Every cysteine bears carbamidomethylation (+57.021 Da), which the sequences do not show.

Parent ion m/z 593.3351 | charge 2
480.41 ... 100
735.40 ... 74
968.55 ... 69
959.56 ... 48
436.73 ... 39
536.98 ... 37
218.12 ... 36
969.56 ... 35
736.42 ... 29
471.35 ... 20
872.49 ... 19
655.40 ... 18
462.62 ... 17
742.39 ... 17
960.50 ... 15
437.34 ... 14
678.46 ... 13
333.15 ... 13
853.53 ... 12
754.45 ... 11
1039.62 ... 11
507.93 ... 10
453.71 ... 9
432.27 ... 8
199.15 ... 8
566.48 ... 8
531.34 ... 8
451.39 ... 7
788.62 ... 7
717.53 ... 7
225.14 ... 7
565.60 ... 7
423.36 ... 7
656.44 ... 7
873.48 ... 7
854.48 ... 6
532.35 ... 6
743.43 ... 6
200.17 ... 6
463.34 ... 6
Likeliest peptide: LLSHGFVVDAK, 99%
Modifications: none
Monoisotopic mass: 1184.6554 Da
Precursor error: +0.2 ppm
Share of listed intensity explained: 80%
Bonds covered: 10 of 10
Precursor neutral mass: 1184.656 Da
Stretches of unproven order: none
Assignments: a2 at 199.15 | y2 at 218.12 | y3 at 333.15 | a4 at 423.36 | y4 at 432.27 | y8++ at 436.73 | b4 at 451.39 | y9-H2O++ at 471.35 | y9++ at 480.41 | y5 at 531.34 | y10++ at 536.98 | b6 at 655.40 | b6 iso1 at 656.44 | y6 at 678.46 | y7-H2O at 717.53 | y7 at 735.40 | b7 at 754.45 | b8 at 853.53 | y8 at 872.49 | y8 iso1 at 873.48 | y9 at 959.56 | y9 iso1 at 960.50 | b9 at 968.55 | b9 iso1 at 969.56 | b10 at 1039.62

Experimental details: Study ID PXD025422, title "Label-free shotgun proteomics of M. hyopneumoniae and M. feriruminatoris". The study's record names Mesomycoplasma hyopneumoniae 232 and Mycoplasma feriruminatoris. Whole-proteome label-free shotgun comparison of a slow-growing mycoplasma (M. hyopneumoniae) and a fast-growing one (M. feriruminatoris) to study proteome features linked to growth rate. Cells of each species were grown in their own medium, lysed with urea or SDS buffer, with two biological replicates per condition and species. Recorded for this sample: strain: 232; material: cells; medium: Hayflick medium without glucose with 0.5% sodium pyruvate; time: 48 h growth. The peptides result from digestion with trypsin. Mass spectrometer: LTQ Orbitrap Velos. Fragmentation method: CID. Low-resolution MS/MS; allow 0.5 m/z on fragment masses.